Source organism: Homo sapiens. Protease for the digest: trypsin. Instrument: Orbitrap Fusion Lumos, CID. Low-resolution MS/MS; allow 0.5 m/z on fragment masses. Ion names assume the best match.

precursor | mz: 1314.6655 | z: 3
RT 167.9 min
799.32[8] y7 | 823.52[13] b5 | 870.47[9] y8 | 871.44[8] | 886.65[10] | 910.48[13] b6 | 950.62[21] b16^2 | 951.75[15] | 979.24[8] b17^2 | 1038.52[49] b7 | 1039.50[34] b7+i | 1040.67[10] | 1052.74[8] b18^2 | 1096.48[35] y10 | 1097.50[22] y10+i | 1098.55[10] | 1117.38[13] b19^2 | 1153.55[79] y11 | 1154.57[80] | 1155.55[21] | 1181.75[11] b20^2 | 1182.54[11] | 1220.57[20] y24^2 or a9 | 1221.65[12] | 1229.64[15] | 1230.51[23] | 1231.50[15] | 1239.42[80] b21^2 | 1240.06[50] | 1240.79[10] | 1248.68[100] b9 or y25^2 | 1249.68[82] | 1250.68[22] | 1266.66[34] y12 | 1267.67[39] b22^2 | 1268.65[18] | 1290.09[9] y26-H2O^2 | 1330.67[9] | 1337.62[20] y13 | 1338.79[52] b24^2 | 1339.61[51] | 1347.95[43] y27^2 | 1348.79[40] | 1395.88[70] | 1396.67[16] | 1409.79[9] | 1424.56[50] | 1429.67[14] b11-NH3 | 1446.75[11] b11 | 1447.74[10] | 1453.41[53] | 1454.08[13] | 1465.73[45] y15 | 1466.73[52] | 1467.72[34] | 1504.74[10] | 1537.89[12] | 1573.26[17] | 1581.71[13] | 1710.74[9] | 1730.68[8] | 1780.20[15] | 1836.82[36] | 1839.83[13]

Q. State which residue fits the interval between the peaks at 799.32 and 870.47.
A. Observed difference: 71.15. Matching residue: alanine (A). Residue mass: 71.04.

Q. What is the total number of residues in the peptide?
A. 36 amino acid residues.

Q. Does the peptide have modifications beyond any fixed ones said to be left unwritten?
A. Yes. Reportable: a TMT 6/10/11-plex tag on the N-terminus.

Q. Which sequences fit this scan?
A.
1) [TMT6plex]-LSQQHSQPLPTGPGLEGFEEDGAALGPEAGEEVLPR [0.99]

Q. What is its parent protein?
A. Bromodomain-containing protein 1 (BRD1, O95696), residues 755 to 790.